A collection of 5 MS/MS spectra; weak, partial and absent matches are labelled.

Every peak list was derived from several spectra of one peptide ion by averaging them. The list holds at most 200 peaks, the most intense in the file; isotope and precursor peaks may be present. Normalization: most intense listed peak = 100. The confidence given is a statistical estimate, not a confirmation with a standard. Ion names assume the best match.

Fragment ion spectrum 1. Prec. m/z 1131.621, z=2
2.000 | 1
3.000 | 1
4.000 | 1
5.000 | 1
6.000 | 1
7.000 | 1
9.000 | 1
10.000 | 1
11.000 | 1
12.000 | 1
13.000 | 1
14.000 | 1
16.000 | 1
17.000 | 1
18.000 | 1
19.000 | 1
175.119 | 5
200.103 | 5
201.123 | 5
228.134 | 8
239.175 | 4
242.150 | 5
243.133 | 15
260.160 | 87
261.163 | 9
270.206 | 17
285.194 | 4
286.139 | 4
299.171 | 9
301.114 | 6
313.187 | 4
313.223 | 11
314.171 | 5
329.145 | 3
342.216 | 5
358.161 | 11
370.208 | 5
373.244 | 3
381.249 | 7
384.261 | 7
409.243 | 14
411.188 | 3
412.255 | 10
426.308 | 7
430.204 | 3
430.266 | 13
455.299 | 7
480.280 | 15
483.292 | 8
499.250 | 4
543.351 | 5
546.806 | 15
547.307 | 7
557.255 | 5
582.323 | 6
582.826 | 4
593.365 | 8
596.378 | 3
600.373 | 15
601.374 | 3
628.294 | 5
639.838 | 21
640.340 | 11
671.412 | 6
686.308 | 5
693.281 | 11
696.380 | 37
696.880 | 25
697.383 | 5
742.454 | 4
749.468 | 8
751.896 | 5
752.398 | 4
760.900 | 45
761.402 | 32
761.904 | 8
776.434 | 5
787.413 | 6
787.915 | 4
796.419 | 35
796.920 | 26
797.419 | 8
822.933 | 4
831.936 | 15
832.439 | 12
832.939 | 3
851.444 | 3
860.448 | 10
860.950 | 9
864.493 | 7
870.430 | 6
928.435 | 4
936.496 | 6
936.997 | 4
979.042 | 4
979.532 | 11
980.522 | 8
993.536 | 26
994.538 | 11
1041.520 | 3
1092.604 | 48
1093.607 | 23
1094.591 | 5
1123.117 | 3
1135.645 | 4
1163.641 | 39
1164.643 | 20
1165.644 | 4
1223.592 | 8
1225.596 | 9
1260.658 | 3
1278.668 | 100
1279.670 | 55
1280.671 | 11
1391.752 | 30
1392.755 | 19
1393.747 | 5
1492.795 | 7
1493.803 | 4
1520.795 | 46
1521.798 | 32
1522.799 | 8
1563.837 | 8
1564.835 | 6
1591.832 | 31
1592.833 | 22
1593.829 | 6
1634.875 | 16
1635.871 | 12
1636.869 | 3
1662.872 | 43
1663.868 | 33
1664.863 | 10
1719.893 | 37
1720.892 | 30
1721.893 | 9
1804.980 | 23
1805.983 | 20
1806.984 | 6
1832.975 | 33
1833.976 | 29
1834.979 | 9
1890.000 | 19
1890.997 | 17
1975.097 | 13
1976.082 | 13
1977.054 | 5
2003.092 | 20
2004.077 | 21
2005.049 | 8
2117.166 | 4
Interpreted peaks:
260.160 → y_2 +IQ
373.244 → y_3 +I
430.266 → y_4 +G
543.351 → y_5 +I
600.373 → y_6 +G
671.412 → y_7 +A
409.243 → b_4
480.280 → b_5 +A
593.365 → b_6 +L
749.468 → b_7 +R
864.493 → b_8 +D
993.536 → b_9 +E
1092.604 → b_10 +V
1163.641 → b_11 +A
582.323 → b_11++
1278.668 → b_12 +D
639.838 → b_12++
1391.752 → b_13 +L
696.380 → b_13++
1520.795 → b_14 +E
760.900 → b_14++
1591.832 → b_15 +A
796.419 → b_15++
1662.872 → b_16 +A
831.936 → b_16++
1719.893 → b_17 +G
860.448 → b_17++
1832.975 → b_18 +I
1890.000 → b_19 +G
2003.092 → b_20 +I
242.150 → y_2-H2O
243.133 → y_2-NH3
412.255 → y_4-H2O
1260.658 → b_12-H2O
751.896 → b_14-H2O++
787.413 → b_15-H2O++
822.933 → b_16-H2O++
851.444 → b_17-H2O++
936.496 → b_19-H2O++
381.249 → a_4
1135.645 → a_11
1492.795 → a_14
1563.837 → a_15
1634.875 → a_16
1804.980 → a_18
1975.097 → a_20
1123.117 → prec-NH3++
200.103 → int AAG
228.134 → int GIG
286.139 → int VAD
299.171 → int AGIG
313.187 → int AAGI
314.171 → int LEA
329.145 → int EAAG
358.161 → int DLE
261.163 → y_2 isotope
582.826 → b_11++ isotope
601.374 → y_6 isotope
640.340 → b_12++ isotope
696.880 → b_13++ isotope
697.383 → b_13++ 2nd isotope
752.398 → b_14-H2O++ isotope
761.402 → b_14++ isotope
761.904 → b_14++ 2nd isotope
787.915 → b_15-H2O++ isotope
796.920 → b_15++ isotope
797.419 → b_15++ 2nd isotope
832.439 → b_16++ isotope
832.939 → b_16++ 2nd isotope
860.950 → b_17++ isotope
936.997 → b_19-H2O++ isotope
994.538 → b_9 isotope
1093.607 → b_10 isotope
1164.643 → b_11 isotope
1165.644 → b_11 2nd isotope
1279.670 → b_12 isotope
1280.671 → b_12 2nd isotope
1392.755 → b_13 isotope
1393.747 → b_13 2nd isotope
1493.803 → a_14 isotope
1521.798 → b_14 isotope
1522.799 → b_14 2nd isotope
1564.835 → a_15 isotope
1592.833 → b_15 isotope
1593.829 → b_15 2nd isotope
1635.871 → a_16 isotope
1636.869 → a_16 2nd isotope
1663.868 → b_16 isotope
1664.863 → b_16 2nd isotope
1720.892 → b_17 isotope
1721.893 → b_17 2nd isotope
1805.983 → a_18 isotope
1806.984 → a_18 2nd isotope
1833.976 → b_18 isotope
1834.979 → b_18 2nd isotope
1890.997 → b_19 isotope
1976.082 → a_20 isotope
1977.054 → a_20 2nd isotope
2004.077 → b_20 isotope
2005.049 → b_20 2nd isotope
Plausible peptides:
- Q(-17.03)IALALRDEVADLEAAGIGIIQ | secure

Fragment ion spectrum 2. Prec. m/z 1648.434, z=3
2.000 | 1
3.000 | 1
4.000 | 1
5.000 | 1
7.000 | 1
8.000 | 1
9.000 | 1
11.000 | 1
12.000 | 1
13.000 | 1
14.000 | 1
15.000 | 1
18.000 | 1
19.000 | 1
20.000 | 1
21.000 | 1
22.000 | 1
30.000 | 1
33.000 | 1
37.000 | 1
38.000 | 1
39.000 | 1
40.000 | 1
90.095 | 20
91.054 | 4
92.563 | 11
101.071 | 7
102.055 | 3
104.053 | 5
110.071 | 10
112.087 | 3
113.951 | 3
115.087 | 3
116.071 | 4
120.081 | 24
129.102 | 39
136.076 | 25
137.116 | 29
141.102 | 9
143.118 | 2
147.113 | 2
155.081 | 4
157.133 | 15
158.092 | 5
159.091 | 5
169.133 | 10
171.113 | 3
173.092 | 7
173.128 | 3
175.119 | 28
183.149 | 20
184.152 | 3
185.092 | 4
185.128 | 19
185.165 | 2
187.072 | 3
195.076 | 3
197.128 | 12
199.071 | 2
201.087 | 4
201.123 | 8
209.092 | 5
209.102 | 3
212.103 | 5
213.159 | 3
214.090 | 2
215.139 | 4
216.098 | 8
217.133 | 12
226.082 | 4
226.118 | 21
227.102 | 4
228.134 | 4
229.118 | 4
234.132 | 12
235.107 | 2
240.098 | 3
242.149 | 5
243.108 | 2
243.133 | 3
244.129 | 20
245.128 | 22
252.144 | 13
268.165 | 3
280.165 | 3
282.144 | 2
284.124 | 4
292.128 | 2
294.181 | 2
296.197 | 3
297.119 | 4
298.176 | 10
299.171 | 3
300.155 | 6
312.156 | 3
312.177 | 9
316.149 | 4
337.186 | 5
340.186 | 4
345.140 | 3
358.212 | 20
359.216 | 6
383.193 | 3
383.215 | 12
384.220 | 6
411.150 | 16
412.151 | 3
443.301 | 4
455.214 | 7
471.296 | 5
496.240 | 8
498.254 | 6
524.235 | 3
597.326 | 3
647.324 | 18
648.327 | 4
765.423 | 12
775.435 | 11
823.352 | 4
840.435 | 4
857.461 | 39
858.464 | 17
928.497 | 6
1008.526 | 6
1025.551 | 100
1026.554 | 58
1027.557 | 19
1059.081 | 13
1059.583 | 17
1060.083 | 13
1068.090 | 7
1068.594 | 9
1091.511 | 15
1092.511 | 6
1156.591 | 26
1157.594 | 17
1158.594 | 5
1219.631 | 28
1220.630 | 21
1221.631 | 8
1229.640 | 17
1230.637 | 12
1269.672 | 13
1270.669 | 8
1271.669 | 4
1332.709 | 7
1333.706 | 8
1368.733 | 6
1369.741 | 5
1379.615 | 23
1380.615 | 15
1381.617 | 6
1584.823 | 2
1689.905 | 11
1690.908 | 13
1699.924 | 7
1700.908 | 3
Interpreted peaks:
175.119 → y_1 +R
312.177 → y_2 +H
383.215 → y_3 +A
647.324 → y_5 +TY
857.461 → y_7 +PI
928.497 → y_8 +A
1025.551 → y_9 +P
1156.591 → y_10 +M
1269.672 → y_11 +L
1368.733 → y_12 +V
1584.823 → y_14 +TD
199.071 → b_2 +Q(-17.03)S
411.150 → b_4 +PD
524.235 → b_5 +I
823.352 → b_8 +NQG
1379.615 → b_13
158.092 → y_1-NH3
840.435 → y_7-NH3
1008.526 → y_9-NH3
496.240 → a_5
284.124 → int ADP
292.128 → int GYA
299.171 → int QGL
316.149 → int TDV
340.186 → int PLE
455.214 → int DPLE
101.071 → immonium Q
102.055 → immonium E
104.053 → immonium M
110.071 → immonium H
112.087 → immonium R-NH3
120.081 → immonium F
136.076 → immonium Y
384.220 → y_3 isotope
412.151 → b_4 isotope
648.327 → y_5 isotope
858.464 → y_7 isotope
1026.554 → y_9 isotope
1027.557 → y_9 2nd isotope
1157.594 → y_10 isotope
1158.594 → y_10 2nd isotope
1270.669 → y_11 isotope
1271.669 → y_11 2nd isotope
1369.741 → y_12 isotope
1380.615 → b_13 isotope
1381.617 → b_13 2nd isotope
Plausible peptides:
- Q(-17.03)SPDINQGVDRADPLEQGAGDQGLMFGYATN(+0.98)ETDVLMPAPITYAHR | probable

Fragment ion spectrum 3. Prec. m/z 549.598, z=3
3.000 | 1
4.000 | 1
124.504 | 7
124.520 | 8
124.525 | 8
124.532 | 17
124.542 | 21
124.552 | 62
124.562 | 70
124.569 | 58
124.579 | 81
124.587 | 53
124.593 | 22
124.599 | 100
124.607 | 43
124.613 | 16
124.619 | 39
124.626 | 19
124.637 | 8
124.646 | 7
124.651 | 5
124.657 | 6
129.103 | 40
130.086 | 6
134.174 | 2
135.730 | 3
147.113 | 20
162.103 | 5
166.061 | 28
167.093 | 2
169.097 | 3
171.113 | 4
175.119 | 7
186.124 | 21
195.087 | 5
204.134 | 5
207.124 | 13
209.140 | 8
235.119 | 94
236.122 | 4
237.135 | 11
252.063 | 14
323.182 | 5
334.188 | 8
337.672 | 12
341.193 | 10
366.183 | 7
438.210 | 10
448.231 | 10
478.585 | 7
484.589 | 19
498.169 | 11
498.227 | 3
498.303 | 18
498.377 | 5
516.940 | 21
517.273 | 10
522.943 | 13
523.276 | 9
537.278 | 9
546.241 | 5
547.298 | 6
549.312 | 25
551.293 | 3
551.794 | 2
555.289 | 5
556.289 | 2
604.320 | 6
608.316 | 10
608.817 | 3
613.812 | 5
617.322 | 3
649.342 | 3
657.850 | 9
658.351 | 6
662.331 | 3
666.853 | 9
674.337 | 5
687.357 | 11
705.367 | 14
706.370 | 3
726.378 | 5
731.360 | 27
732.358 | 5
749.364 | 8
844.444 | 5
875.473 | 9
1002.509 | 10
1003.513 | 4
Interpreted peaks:
147.113 → y_1 +K
204.134 → y_2 +G
341.193 → y_3 +H
555.289 → y_5 +VD
235.119 → b_2 +PH
334.188 → b_3 +V
448.231 → b_4 +N
547.298 → b_5 +V
604.320 → b_6 +G
705.367 → b_7 +T
875.473 → b_9 +IG
129.103 → y_1-H2O
130.086 → y_1-NH3
186.124 → y_2-H2O
323.182 → y_3-H2O
438.210 → y_4-H2O
537.278 → y_5-H2O
687.357 → b_7-H2O
207.124 → a_2
516.940 → prec-H3PO4+++
236.122 → b_2 isotope
517.273 → prec-H3PO4+++ isotope
556.289 → y_5 isotope
706.370 → b_7 isotope
Plausible peptides:
- PHVNVGTIGH(+79.97)VDHGK | secure

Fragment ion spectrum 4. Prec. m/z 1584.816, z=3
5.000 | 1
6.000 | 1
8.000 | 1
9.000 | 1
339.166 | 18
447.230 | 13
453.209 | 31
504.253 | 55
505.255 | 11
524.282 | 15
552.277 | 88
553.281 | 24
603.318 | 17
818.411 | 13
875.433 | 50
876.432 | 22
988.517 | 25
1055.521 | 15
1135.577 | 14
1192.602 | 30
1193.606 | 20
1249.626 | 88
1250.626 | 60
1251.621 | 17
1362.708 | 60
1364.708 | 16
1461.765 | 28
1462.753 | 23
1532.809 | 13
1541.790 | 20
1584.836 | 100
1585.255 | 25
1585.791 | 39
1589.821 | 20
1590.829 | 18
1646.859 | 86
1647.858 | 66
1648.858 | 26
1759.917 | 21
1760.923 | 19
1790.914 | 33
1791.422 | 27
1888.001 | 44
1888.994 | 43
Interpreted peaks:
447.230 → y_5
504.253 → y_6 +G
603.318 → y_7 +V
818.411 → y_9 +NT
875.433 → y_10 +G
988.517 → y_11 +L
1135.577 → y_12 +F
1192.602 → y_13 +G
1249.626 → y_14 +G
1362.708 → y_15 +L
1461.765 → y_16 +V
1532.809 → y_17 +A
1589.821 → y_18 +G
1646.859 → y_19 +G
1759.917 → y_20 +I
1888.001 → y_22 +GA
1790.914 → y_38++
339.166 → b_3 +Q(-17.03)VQ
453.209 → b_4 +N
552.277 → b_5 +V
1541.790 → b_14
1055.521 → b_10-H2O
524.282 → a_5
505.255 → y_6 isotope
553.281 → b_5 isotope
876.432 → y_10 isotope
1193.606 → y_13 isotope
1250.626 → y_14 isotope
1251.621 → y_14 2nd isotope
1462.753 → y_16 isotope
1590.829 → y_18 isotope
1647.858 → y_19 isotope
1648.858 → y_19 2nd isotope
1760.923 → y_20 isotope
1791.422 → y_38++ isotope
1888.994 → y_22 isotope
Plausible peptides:
- Q(-17.03)VQNVSYGTIVNVRPVQIQGGDDSN(+0.98)VIGAIGGAVLGGFLGNTVGGGTGR | favoured
- Q(-17.03)VQNVSYGTIVN(+0.98)VRPVQIQGGDDSNVIGAIGGAVLGGFLGNTVGGGTGR | outside chance

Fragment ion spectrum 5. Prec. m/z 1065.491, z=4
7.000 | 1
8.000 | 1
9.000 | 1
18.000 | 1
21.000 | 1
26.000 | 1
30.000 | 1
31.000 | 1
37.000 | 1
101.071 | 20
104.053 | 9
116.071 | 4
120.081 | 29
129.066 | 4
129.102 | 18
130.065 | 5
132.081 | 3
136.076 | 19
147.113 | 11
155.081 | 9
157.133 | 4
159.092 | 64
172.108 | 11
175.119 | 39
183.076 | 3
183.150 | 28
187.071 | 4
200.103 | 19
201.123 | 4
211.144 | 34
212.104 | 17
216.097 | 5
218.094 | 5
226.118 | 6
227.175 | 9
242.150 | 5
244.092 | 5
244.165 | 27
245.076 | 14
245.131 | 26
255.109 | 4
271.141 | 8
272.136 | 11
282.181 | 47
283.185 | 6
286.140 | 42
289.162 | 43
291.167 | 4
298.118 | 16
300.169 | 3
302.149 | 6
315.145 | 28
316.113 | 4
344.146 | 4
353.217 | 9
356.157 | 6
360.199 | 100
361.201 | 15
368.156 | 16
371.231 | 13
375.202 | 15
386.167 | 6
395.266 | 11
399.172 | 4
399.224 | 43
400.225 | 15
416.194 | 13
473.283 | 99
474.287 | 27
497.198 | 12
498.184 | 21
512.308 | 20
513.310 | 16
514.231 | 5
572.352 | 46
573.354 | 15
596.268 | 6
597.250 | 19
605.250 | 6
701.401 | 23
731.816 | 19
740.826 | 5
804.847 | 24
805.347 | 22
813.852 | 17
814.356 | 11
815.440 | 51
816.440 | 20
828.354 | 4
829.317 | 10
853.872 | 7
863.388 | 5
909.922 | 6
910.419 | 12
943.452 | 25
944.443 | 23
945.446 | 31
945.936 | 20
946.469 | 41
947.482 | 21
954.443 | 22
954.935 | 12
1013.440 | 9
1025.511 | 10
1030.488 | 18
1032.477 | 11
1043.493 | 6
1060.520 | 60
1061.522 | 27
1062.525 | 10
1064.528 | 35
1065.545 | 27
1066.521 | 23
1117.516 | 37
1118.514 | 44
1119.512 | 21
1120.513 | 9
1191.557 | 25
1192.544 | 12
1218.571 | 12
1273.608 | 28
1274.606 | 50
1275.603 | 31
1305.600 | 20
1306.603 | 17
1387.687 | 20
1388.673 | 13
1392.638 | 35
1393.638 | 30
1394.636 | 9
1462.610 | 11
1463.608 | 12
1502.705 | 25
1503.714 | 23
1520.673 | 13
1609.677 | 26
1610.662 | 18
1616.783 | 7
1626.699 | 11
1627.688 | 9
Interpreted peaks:
175.119 → y_1 +R
289.162 → y_2 +N
360.199 → y_3 +A
473.283 → y_4 +L
572.352 → y_5 +V
701.401 → y_6 +E
815.440 → y_7 +N
946.469 → y_8 +M
1060.520 → y_9 +N
1191.557 → y_10 +M
200.103 → b_2 +QA
271.141 → b_3 +A
386.167 → b_4 +D
1626.699 → b_15
813.852 → b_15++
954.443 → b_18++ +PLA
1218.571 → b_22++
272.136 → y_2-NH3
1043.493 → y_9-NH3
183.076 → b_2-NH3
368.156 → b_4-H2O
497.198 → b_5-H2O
498.184 → b_5-NH3
597.250 → b_6-NH3
1462.610 → b_14-NH3
731.816 → b_14-NH3++
1609.677 → b_15-NH3
804.847 → b_15-H2O++
853.872 → b_16-NH3++
909.922 → b_17-H2O++
910.419 → b_17-NH3++
945.446 → b_18-H2O++
101.071 → a_1
172.108 → a_2
129.066 → int AG
183.150 → int PL-CO
187.071 → int AD
211.144 → int PL
216.097 → int QS
242.150 → int LAG
244.092 → int NE
245.076 → int DE
245.131 → int FP
282.181 → int PLA
300.169 → int IW
315.145 → int WQ
316.113 → int ADE
344.146 → int DEV
395.266 → int PLAI
416.194 → int WQT
104.053 → immonium M
120.081 → immonium F
159.092 → immonium W
283.185 → int PLA isotope
361.201 → y_3 isotope
474.287 → y_4 isotope
573.354 → y_5 isotope
805.347 → b_15-H2O++ isotope
814.356 → b_15++ isotope
816.440 → y_7 isotope
945.936 → b_18-H2O++ isotope
947.482 → y_8 isotope
954.935 → b_18++ isotope
1061.522 → y_9 isotope
1062.525 → y_9 2nd isotope
1192.544 → y_10 isotope
1463.608 → b_14-NH3 isotope
1610.662 → b_15-NH3 isotope
1627.688 → b_15 isotope
Plausible peptides:
- QAADEVLAGQHDDEFPLAIWQTGSGTQSN(+0.98)MNMNEVLANR | favoured

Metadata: The sample comes from Escherichia coli. The fragments were produced by HCD.